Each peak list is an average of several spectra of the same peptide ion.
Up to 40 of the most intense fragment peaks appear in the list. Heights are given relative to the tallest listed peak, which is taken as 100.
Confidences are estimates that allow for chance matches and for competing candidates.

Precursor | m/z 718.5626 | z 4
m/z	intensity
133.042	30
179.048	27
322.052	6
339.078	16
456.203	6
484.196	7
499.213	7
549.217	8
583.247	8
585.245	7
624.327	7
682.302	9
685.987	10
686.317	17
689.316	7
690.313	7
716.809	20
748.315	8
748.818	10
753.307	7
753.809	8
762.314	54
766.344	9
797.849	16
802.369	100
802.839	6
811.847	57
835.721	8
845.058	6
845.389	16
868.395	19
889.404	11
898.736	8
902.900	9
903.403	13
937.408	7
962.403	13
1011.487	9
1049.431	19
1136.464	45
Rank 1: VSC(+57.02)HTTC(+57.02)YRPTC(+57.02)VISSC(+57.02)PRPLC(+57.02)C(+57.02) 99%
Backbone bonds with an ion: 13 of 22
Order not shown by the fragments: V1-H4, T6-R9, P10-T11, P18-R19, P20-L21
What each peak is:
179.048,y1
339.078,y2
549.217,y4
802.369,y6
962.403,y7
1049.431,y8
1136.464,y9
484.196,b4
585.245,b5
583.247,b9(2+)
682.302,b11(2+)
762.314,b12(2+)
811.847,b13(2+)
868.395,b14(2+)
845.058,b21(3+)
753.307,b12-H2O(2+)
753.809,b12-NH3(2+)
802.839,b13-H2O(2+)
902.900,b15-H2O(2+)
903.403,b15-NH3(2+)
456.203,a4
624.327,internal PRPLC(+57.02)
133.042,C(cam) immonium
845.389,b21(3+) M+1

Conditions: The sample was sourced from Homo sapiens. Note that fragmentation was by HCD.